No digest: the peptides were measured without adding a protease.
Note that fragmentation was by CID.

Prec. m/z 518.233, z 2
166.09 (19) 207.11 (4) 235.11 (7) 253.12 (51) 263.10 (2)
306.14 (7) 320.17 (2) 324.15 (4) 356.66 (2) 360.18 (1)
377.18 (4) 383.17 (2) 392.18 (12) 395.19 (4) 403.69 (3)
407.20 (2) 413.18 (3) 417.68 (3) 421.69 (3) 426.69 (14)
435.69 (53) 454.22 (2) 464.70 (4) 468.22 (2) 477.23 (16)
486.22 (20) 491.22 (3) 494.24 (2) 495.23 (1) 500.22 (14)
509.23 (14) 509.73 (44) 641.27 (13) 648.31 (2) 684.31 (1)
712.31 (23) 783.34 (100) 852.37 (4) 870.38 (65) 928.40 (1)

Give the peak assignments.
166.09 is y(1) +F, 253.12 is y(2) +S, 324.15 is y(3) +A, 395.19 is y(4) +A, 320.17 is b(2) +RY, 407.20 is b(3) +S, 494.24 is b(4) +S, 641.27 is b(5) +M[Oxidation], 712.31 is b(6) +A, 356.66 is b(6)++, 783.34 is b(7) +A, 392.18 is b(7)++, 870.38 is b(8) +S, 435.69 is b(8)++, 235.11 is y(2)-H2O, 306.14 is y(3)-H2O, 377.18 is y(4)-H2O, 648.31 is b(6)-CH4SO, 383.17 is b(7)-H2O++, 852.37 is b(8)-H2O, 426.69 is b(8)-H2O++, 684.31 is a(6), 509.23 is precursor-H2O++

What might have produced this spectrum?
RYSSM[Oxidation]AASF
Reliability: 99%

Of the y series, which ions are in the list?
y1, y2, y3 and y4.